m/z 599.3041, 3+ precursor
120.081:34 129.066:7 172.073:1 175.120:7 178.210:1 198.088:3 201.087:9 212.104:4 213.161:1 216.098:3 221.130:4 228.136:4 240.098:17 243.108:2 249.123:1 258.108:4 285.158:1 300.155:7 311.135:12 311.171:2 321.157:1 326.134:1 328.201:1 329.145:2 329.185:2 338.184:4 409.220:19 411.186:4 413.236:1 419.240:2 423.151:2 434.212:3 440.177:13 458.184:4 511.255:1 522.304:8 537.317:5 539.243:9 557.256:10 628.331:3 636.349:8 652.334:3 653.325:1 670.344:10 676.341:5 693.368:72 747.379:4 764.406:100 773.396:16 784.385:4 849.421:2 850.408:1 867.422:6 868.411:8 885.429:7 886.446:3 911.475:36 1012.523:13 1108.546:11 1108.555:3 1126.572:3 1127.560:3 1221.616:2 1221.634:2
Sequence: EQAEVLNTFAGNIAYR
Reliability: 0.99
Runners-up: none close
Elemental formula: C79H122N22O26; Calculated mass: 1794.8901 Da; Precursor error: +0.2 ppm; Bonds covered: 14 of 15; Neutral mass: 1794.890 Da; Residues the ladder does not order: E1-Q2
Marked peaks: 764.406: y7, 693.368: y6, 911.475: y8, 120.081: imm(F), 409.220: y3, 240.098: b2-H2O, 1012.523: y9, 440.177: b4-H2O, 311.135: b3-H2O, 557.256: b5, 670.344: b6, 201.087: internal AE, 539.243: b5-H2O, 636.349: y5, 868.411: b8-NH3, 522.304: y4, 129.066: internal AG, 300.155: internal AEV, 885.429: b8, 175.120: y1, 867.422: b8-H2O, 676.341: y6-NH3, 338.184: y2, 221.130: internal TF-CO, 747.379: y7-NH3, 458.184: b4, 228.136: internal LN, 258.108: b2, 784.385: b7, 198.088: internal NT-H2O, 1108.555: y10-H2O, 652.334: b6-H2O, 216.098: internal NT, 1126.572: y10, 243.108: internal AGN, 329.145: b3, 311.171: internal LNT-H2O, 329.185: internal LNT, 1221.634: y11-H2O, 249.123: internal TF, 285.158: internal GNI, 172.073: internal GN, 213.161: internal VL, 321.157: y2-NH3

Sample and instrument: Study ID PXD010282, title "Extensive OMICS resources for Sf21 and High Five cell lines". The study's record names Spodoptera frugiperda and Trichoplusia ni. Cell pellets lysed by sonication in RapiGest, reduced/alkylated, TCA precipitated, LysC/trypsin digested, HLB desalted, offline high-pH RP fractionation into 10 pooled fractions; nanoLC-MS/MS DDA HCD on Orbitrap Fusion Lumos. The sample: strain: High Five; material: cells; extract: tryptic peptides, high pH reversed-phase prefractionated; method: MaxQuant Andromeda peak list, HCD FTMS. Cleavage enzyme: trypsin. Peaks come from MaxQuant's processed lists, in which most multiply charged fragments are given as 1+.